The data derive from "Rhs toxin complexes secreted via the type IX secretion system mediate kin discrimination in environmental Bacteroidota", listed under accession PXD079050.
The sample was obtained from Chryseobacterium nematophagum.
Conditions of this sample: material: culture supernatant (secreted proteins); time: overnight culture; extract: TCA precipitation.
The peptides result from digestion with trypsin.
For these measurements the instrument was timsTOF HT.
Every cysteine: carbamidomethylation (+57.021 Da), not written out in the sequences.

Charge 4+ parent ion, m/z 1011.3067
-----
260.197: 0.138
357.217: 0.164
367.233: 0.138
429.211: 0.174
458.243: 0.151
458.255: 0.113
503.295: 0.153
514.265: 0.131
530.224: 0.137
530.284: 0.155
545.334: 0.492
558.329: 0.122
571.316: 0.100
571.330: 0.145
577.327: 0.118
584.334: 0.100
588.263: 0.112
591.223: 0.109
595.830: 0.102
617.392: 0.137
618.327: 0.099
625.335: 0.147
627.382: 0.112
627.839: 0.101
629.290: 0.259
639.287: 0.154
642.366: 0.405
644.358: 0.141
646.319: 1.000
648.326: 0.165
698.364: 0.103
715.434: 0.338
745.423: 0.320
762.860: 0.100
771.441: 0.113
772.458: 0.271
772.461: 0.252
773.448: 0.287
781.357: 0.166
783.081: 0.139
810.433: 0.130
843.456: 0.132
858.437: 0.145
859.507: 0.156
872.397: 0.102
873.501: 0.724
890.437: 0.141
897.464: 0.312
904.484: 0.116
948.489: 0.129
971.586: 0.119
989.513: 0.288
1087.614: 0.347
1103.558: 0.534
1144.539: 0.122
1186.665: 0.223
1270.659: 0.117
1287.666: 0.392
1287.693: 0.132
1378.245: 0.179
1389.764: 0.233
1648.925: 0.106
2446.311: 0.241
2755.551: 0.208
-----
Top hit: QASPYVPFVNIAPIVGGTN(deam)GISPIFLTTVDVTGGIGIDLK
ID confidence: 60%
Other contenders: QASPYVPFVNIAPIVGGTNGISPIFLTTVDVTGGIGIDLK with an M+1 precursor, 15%
A deamidated peptide is hard to tell from a heavier isotope of the unmodified one.
Interpreted peaks (first sequence): b6 646.319 | y9 873.501 | b10 1103.558 | y5 545.334 | int. PFVNIA 642.366 | b12 1287.666 | y11 1087.614 | y7 715.434 | b9 989.513 | y8 772.458 | b6-NH3 629.290 | y25 2446.311 | y12 1186.665 | y28 2755.551 | y28++ 1378.245 | y3-H2O 357.217 | int. PFVN 458.243 | y13++ 644.358 | b8 890.437 | y2 260.197 | int. PIVG 367.233 | b5-NH3 530.224 | y13 1287.693 | b12-NH3 1270.659 | y16 1648.925 | a6 618.327